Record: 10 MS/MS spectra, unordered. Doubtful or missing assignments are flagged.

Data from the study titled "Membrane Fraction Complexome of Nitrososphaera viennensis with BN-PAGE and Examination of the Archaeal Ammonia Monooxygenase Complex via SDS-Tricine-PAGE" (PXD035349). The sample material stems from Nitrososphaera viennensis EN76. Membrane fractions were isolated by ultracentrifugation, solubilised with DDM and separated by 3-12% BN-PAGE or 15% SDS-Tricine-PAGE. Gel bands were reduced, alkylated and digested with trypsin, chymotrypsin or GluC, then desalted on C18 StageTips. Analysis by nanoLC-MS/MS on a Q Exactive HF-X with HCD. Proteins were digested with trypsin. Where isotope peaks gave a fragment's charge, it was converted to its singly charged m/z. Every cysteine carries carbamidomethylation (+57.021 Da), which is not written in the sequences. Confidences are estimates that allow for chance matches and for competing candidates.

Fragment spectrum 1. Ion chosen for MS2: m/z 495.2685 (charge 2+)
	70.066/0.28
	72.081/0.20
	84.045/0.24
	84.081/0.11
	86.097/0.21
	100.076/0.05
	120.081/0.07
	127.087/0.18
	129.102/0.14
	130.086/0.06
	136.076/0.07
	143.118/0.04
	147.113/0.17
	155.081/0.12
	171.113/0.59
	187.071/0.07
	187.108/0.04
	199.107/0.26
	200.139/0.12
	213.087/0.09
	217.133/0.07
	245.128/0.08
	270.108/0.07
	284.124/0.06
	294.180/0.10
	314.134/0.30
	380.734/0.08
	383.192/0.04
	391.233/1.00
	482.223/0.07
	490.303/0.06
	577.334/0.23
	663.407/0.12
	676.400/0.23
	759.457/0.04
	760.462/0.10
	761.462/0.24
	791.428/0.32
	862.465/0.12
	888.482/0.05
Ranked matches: no confident match

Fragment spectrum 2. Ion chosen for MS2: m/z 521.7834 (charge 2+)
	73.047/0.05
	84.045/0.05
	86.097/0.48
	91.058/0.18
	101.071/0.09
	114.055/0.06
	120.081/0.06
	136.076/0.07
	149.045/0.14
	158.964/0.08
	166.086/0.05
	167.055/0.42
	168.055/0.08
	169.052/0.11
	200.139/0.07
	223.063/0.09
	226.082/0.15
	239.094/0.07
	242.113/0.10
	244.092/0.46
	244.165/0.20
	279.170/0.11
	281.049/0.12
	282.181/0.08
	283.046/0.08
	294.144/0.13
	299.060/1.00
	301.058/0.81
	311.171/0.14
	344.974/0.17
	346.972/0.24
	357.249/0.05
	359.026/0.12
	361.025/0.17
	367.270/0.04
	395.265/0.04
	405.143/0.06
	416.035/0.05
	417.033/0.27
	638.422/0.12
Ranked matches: no confident match

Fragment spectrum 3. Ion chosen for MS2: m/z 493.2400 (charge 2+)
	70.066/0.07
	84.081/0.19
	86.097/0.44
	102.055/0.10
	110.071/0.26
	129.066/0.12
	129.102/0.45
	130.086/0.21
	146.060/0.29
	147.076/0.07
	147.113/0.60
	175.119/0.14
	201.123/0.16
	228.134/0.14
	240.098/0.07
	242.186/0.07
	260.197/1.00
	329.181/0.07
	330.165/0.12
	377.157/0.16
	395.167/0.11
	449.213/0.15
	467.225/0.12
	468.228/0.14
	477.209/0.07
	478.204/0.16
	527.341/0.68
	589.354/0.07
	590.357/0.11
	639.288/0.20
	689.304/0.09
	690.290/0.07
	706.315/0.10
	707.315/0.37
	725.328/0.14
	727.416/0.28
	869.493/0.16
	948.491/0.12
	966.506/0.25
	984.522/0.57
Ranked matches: no reliable match

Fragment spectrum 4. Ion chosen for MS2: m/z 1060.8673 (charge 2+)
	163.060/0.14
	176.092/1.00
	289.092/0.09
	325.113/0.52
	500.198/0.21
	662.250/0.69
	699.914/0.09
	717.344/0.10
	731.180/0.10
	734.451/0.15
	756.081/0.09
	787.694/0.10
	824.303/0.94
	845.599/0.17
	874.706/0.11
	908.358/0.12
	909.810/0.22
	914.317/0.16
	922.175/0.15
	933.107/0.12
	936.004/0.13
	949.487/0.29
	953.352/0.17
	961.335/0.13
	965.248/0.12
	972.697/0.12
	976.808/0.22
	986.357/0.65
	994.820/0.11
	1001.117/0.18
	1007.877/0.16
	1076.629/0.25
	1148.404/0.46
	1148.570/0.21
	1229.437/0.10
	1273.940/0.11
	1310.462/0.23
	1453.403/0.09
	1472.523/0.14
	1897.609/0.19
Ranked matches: unknown

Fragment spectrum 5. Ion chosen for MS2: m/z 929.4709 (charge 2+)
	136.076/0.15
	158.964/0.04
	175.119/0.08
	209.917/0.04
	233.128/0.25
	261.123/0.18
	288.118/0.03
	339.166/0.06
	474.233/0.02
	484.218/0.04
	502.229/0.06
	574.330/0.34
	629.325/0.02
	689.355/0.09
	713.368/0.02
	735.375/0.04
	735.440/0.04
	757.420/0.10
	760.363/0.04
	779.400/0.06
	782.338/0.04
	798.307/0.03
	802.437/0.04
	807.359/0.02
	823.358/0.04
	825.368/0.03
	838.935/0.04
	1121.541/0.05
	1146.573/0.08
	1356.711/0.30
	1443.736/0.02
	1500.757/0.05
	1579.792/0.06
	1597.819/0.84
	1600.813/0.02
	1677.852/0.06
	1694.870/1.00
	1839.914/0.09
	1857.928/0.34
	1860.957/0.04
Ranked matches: none found

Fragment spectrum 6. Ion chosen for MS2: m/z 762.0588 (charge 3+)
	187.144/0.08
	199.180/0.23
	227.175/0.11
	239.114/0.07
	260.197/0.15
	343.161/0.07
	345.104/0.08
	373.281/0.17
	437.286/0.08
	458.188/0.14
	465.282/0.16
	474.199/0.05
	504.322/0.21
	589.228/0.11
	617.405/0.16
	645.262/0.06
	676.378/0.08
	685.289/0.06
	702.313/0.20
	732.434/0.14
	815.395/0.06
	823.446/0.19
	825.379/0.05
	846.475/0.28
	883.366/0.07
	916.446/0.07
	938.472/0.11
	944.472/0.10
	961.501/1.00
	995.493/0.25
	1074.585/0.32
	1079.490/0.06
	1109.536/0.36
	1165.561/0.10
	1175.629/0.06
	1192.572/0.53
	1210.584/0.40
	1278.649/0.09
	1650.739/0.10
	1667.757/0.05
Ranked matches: no confident match

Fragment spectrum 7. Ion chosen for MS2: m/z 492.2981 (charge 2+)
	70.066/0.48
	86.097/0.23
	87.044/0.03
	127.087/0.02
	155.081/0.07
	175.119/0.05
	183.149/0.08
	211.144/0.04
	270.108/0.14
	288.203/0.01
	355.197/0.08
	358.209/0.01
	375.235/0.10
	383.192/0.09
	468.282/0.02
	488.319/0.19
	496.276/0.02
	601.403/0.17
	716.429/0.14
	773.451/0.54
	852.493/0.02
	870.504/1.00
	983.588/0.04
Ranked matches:
#1 IPGAKVVDGK: 0.55
Explained peaks: y_9 = 870.504 | y_8 = 773.451 | Imm-P = 70.066 | Imm-L/I = 86.097 | y_7 = 716.429 | a_2 = 183.149 | internal PG = 155.081 | b_2 = 211.144 | parent = 983.588 | y_9-H2O = 852.493 | internal PG-CO = 127.087

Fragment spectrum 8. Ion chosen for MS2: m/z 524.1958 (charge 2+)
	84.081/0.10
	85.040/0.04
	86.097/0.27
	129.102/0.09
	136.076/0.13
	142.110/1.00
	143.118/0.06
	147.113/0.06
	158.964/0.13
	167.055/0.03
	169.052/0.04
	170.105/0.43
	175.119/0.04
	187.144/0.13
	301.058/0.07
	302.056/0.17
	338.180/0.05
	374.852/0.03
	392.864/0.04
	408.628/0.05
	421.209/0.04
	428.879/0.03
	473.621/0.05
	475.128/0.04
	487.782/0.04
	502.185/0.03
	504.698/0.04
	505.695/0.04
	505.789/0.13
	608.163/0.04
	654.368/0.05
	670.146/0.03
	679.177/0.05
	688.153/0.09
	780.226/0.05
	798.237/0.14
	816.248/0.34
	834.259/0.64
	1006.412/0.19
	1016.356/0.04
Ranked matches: not identified

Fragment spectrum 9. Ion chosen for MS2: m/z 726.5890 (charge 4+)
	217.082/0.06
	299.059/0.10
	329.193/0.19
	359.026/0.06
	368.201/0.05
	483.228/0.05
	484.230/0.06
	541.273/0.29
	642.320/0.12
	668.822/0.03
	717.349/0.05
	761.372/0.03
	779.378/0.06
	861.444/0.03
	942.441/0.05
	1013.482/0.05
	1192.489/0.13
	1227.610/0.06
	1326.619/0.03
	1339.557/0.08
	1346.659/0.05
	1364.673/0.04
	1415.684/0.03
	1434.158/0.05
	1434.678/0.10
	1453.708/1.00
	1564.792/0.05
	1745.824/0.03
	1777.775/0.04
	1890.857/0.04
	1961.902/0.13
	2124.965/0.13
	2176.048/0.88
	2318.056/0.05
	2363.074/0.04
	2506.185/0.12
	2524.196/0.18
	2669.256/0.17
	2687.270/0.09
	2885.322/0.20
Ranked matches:
#1 TDYPNRDDTNFLSHTLAYHTPDGPR: 0.99
Intensity explained: 49%
Taxon: Nitrososphaera viennensis
Order not shown by the fragments: T1-D2, P4-N10, L12-S13, P21-D22, G23-R25
Explained peaks: y_5 = 541.273 | y_3 = 329.193 | y_22 = 2524.196 | y_23-H2O = 2669.256 | b_17 = 1961.902 | b_10 = 1192.489 | b_18 = 2124.965 | y_22-H2O = 2506.185 | y_6 = 642.320 | y_13-NH3 = 1434.678 | y_23 = 2687.270 | b_11 = 1339.557 | y_11 = 1227.610 | b_2 = 217.082 | y_7 = 779.378 | y_8 = 942.441 | y_14 = 1564.792 | y_13-H2O++ = 717.349 | y_12-H2O = 1346.659 | internal PNRD = 483.228 | internal PNR = 368.201 | y_9 = 1013.482 | b_20 = 2363.074 | y_12 = 1364.673 | b_16 = 1890.857 | b_15 = 1777.775 | y_7-H2O = 761.372

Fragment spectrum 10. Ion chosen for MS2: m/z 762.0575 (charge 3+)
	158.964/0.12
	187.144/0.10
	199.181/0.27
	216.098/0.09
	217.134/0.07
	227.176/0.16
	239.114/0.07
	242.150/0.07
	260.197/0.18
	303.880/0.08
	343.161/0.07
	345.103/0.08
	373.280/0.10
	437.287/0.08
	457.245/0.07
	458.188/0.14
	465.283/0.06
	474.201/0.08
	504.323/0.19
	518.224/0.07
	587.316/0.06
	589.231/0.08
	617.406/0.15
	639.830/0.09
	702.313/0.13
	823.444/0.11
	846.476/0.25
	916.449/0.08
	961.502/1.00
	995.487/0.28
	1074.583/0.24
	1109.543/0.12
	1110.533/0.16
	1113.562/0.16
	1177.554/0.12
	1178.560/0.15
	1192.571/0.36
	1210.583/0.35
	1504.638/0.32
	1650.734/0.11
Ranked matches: not identified